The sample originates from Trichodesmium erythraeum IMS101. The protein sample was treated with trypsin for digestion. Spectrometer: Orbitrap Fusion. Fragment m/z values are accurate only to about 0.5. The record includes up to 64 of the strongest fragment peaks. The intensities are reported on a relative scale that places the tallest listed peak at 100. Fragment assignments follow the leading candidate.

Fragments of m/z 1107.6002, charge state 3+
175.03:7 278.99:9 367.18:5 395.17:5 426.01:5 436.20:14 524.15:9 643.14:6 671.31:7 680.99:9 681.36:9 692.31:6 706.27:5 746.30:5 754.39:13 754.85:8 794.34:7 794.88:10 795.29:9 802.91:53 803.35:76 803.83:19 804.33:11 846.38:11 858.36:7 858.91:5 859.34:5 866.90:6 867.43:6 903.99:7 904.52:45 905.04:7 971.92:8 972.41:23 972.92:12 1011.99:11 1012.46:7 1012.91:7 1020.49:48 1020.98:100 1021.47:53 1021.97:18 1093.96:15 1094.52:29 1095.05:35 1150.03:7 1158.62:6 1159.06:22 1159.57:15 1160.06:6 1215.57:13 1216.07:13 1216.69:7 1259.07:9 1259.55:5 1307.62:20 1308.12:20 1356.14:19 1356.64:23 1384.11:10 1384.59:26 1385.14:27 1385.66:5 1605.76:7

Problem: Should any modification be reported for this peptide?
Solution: No, none to report.

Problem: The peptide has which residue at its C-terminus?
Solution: Arginine, i.e. R.

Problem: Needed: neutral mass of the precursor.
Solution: 3319.779 Da, obtained as 3 × (m/z − 1.00728).

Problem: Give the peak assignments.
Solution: y1 +R at 175.03 | y8 at 846.38 | y13++ at 706.27 | y14++ +P at 754.39 | y15++ +P at 803.35 | y16++ +Q at 866.90 | y18++ +PL at 972.41 | y19++ +P at 1020.98 | y19+++ at 680.99 | y20++ +F at 1094.52 | y21++ +E at 1159.06 | y22++ +L at 1215.57 | y23++ +S at 1259.07 | y24++ +P at 1307.62 | y25++ +P at 1356.14 | y25+++ at 904.52 | y26++ +G at 1384.59 | b2 +YD at 278.99 | b3 +F at 426.01 | b15++ at 858.91 | b14++ or y15-NH3++ at 794.88

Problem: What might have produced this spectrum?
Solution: YDFQGPPSLEFPPLQPPPPITRPIPPAPVR
Estimated confidence: 0.99
Other possibilities: nothing close